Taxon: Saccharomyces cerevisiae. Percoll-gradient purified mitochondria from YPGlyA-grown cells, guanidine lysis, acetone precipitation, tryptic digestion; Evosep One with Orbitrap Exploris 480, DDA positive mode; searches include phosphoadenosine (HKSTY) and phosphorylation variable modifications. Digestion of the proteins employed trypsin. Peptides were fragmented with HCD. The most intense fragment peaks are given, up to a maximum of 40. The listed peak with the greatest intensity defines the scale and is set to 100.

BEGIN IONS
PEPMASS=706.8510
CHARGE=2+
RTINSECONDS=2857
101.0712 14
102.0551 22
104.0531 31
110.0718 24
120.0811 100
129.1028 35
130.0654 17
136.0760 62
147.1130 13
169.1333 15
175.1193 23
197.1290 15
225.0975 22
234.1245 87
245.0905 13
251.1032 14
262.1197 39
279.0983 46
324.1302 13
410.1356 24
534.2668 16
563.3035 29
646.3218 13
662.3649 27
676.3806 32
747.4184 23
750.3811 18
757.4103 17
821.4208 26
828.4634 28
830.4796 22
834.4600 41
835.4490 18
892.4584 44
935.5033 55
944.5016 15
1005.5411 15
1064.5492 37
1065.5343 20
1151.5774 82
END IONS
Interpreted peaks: {"175.1193": "y1 +R", "563.3035": "y5", "676.3806": "y6 +L", "747.4184": "y7 +A", "834.4600": "y8 +S", "935.5033": "y9 +T", "1064.5492": "y10 +E", "1151.5774": "y11 +S", "262.1197": "b2 +NF", "245.0905": "b2-17", "234.1245": "a2", "102.0551": "immonium E", "104.0531": "immonium M", "120.0811": "immonium F"}
Suggested sequence: NFSETSALAMSVR (0.99)
Elemental formula: C59H97N17O21S
Monoisotopic mass: 1411.6766 Da
Mass error: +7.7 ppm
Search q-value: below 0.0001
Species: Saccharomyces cerevisiae
Precursor neutral mass: 1411.687 Da
Order not fixed by the main ion series: N1-F2, A9-V12
Probable co-eluting peptide: YDMLAATM(+15.99)LGQGK (2+), giving y1 147.1130, b2 279.0983, y7 750.3811, y8 821.4208, y9 892.4584, y10 1005.5411